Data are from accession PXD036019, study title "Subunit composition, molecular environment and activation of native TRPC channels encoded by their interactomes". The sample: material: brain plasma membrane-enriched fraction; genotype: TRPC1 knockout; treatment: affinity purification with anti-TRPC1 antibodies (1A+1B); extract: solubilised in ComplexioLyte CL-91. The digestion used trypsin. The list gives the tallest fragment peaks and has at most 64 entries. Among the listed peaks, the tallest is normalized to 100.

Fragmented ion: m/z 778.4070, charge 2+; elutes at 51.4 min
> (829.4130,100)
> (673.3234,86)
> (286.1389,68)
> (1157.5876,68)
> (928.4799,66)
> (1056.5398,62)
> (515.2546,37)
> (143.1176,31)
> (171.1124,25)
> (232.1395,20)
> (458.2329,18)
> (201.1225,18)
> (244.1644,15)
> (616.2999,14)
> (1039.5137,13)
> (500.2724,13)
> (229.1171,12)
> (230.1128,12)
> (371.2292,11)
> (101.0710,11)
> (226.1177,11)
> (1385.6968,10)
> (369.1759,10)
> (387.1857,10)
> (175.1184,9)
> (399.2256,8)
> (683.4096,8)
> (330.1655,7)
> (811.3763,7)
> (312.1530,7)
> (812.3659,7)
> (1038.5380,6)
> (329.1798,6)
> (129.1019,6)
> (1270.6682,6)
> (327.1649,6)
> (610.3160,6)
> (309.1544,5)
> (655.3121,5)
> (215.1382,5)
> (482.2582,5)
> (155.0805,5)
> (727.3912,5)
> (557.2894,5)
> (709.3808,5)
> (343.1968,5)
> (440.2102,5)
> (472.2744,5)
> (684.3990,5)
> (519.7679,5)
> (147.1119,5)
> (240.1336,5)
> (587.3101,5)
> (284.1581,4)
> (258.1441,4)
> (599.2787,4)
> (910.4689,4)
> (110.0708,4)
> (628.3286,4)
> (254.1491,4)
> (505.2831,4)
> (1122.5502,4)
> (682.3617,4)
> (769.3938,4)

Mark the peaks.
175.1184 = y1 +R | 232.1395 = y2 +G | 458.2329 = y4 +PE | 515.2546 = y5 +G | 616.2999 = y6 +T | 673.3234 = y7 +G | 829.4130 = y8 +K[Formyl] | 928.4799 = y9 +V | 1056.5398 = y10 +Q | 1157.5876 = y11 +T | 1270.6682 = y12 +L | 1385.6968 = y13 +D | 171.1124 = b2 +GI | 286.1389 = b3 +D | 399.2256 = b4 +L | 500.2724 = b5 +T | 628.3286 = b6 +Q | 727.3912 = b7 +V | 599.2787 = y6-NH3 | 655.3121 = y7-H2O | 910.4689 = y9-H2O | 1038.5380 = y10-H2O | 1039.5137 = y10-NH3 | 519.7679 = y10-H2O²⁺ | 482.2582 = b5-H2O | 610.3160 = b6-H2O | 709.3808 = b7-H2O | 143.1176 = a2 | 258.1441 = a3 | 371.2292 = a4 | 472.2744 = a5 | 769.3938 = precursor-H2O²⁺ | 155.0805 = internal GP | 201.1225 = internal ID-CO | 215.1382 = internal LT | 229.1171 = internal ID | 230.1128 = internal TQ | 312.1530 = internal DLT-H2O | 329.1798 = internal TQV | 330.1655 = internal DLT | 343.1968 = internal LTQ | 101.0710 = imm(Q)

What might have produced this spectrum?
* GIDLTQVK[Formyl]GTGPEGR	very likely, 90%

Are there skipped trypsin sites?
No, none.

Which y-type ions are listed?
y1, y2, y4, y5, y6, y7, y8, y9, y10, y11, y12 and y13.

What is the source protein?
Dihydrolipoyllysine-residue acetyltransferase component of pyruvate dehydrogenase complex, mitochondrial (Dlat, Q8BMF4, Mus musculus), residues 364 to 378 (other genes whose proteins hold it: 1).